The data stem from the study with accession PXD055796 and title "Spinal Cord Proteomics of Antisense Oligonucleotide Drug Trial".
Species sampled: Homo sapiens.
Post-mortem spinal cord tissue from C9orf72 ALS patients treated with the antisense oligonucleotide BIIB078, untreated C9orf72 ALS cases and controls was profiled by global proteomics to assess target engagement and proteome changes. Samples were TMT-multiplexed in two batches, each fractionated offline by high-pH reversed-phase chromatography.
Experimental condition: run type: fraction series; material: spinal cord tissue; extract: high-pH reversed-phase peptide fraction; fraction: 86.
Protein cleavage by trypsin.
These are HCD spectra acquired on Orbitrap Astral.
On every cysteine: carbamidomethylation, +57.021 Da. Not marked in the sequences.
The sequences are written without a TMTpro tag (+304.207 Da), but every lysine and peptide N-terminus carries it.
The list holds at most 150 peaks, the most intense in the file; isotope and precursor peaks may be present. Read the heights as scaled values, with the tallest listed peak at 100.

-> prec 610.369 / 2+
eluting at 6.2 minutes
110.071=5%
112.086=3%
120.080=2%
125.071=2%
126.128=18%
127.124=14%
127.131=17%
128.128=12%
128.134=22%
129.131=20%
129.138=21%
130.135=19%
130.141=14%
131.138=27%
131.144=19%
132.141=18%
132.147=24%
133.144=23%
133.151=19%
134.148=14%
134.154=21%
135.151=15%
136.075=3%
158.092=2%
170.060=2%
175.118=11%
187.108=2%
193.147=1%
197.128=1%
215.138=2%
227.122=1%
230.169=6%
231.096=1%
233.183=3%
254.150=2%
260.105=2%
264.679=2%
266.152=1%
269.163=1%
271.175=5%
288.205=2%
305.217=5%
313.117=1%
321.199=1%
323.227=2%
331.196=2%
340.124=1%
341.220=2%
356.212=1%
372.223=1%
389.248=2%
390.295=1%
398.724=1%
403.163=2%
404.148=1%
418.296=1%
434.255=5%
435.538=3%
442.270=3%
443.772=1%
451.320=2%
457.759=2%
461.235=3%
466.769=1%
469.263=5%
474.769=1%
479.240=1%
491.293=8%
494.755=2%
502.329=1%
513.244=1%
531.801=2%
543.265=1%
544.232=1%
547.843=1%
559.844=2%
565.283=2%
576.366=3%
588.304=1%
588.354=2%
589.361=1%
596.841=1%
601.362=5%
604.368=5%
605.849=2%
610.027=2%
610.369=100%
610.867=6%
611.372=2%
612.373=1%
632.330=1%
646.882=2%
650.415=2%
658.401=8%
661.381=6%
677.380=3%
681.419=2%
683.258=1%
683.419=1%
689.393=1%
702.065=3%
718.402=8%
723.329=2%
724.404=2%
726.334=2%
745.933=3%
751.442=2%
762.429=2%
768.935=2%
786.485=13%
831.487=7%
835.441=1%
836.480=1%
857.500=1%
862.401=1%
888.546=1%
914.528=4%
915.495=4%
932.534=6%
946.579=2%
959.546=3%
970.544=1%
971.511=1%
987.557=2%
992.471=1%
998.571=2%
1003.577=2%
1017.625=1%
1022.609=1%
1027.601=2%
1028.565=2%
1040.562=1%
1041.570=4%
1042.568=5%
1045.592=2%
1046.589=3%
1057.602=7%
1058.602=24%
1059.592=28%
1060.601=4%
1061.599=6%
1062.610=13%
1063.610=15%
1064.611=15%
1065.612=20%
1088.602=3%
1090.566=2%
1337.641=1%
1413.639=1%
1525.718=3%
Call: EGLGGLTLR
Assignment confidence: 99%
Modified residues: only the fixed ones
Elemental formula: C47[13C]7H95N13[15N]2O16
Calculated monoisotopic mass: 1218.7257 Da
Matched intensity: 61%
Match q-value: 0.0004
Source protein: Microtubule-associated serine/threonine-protein kinase 1 (MAST1, Q9Y2H9)
Measured neutral mass: 1218.723 Da
Order not fixed by the main ion series: G2-G4
Annotation:
610.369  p²⁺
131.138  reporter ion
132.147  reporter ion
133.144  reporter ion
128.134  reporter ion
129.138  reporter ion
134.154  reporter ion
129.131  reporter ion
133.151  reporter ion
131.144  reporter ion
130.135  reporter ion
126.128  reporter ion
132.141  reporter ion
127.131  reporter ion
135.151  reporter ion
127.124  reporter ion
134.148  reporter ion
130.141  reporter ion
786.485  y(8)
128.128  reporter ion
175.118  y(1)
718.402  b(5)
831.487  b(6)
932.534  b(7)
610.867  p²⁺ M+1
661.381  b(4)
271.175  y(2)-NH3
434.255  b(1)
601.362  p-H2O²⁺
914.528  b(7)-H2O
112.086  immonium R-NH3
576.366  a(3)
158.092  y(1)-NH3
611.372  p²⁺ M+2
389.248  y(3)
1027.601  b(8)-H2O
288.205  y(2)
341.220  int. LGGL
502.329  y(4)
372.223  y(3)-NH3